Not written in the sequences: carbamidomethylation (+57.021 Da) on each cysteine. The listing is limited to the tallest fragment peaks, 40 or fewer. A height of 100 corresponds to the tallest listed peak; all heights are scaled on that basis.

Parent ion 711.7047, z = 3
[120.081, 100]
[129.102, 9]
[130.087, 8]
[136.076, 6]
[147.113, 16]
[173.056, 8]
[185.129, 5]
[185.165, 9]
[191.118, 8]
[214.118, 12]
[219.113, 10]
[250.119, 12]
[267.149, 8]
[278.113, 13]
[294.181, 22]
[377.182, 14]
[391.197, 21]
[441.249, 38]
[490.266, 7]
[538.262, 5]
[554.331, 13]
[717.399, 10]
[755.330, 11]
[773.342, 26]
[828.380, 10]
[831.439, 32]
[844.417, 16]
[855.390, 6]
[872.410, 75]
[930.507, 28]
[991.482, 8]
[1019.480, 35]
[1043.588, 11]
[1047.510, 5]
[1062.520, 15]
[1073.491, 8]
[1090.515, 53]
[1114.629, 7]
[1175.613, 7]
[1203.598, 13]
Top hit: [Carbamyl]-ELDRDTVFALVNYIFFK
Certainty: 0.85
Also possible: other, 0.15
Modifications: carbamylation on the N-terminus
Monoisotopic mass: 2132.0942 Da
Precursor error: -0.9 ppm
Explained intensity: 95%
Bond coverage: 12 of 16
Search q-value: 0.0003
Taxon: Homo sapiens
Observed mass: 2132.092 Da
Order taken from the database: L2-T6
Fragment annotation: {"imm F": 120.081, "y1-H2O": 129.102, "y1-NH3": 130.087, "imm Y": 136.076, "y1": 147.113, "b1": 173.056, "internal AL": 185.129, "internal FA-CO": 191.118, "internal VN": 214.118, "internal FA": 219.113, "internal NY-CO": 250.119, "internal NY": 278.113, "y2": 294.181, "internal VNY": 377.182, "internal NYI": 391.197, "y3": 441.249, "internal LVNY": 490.266, "internal NYIF": 538.262, "y4": 554.331, "y5": 717.399, "b6-H2O": 755.330, "b6": 773.342, "y6": 831.439, "a7": 844.417, "b7-NH3": 855.390, "b7": 872.410, "y7": 930.507, "a8": 991.482, "b8": 1019.480, "y8": 1043.588, "a9": 1062.520, "b9-NH3": 1073.491, "b9": 1090.515, "y9": 1114.629, "b10": 1203.598}

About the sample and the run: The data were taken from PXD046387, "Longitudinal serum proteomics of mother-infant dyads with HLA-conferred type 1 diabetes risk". Species sampled: Homo sapiens. Experimental condition: material: serum; clinical group: HLA-conferred type 1 diabetes risk; time: time of delivery. The proteins had been digested by trypsin. Instrument = Q Exactive HF; fragmentation = HCD.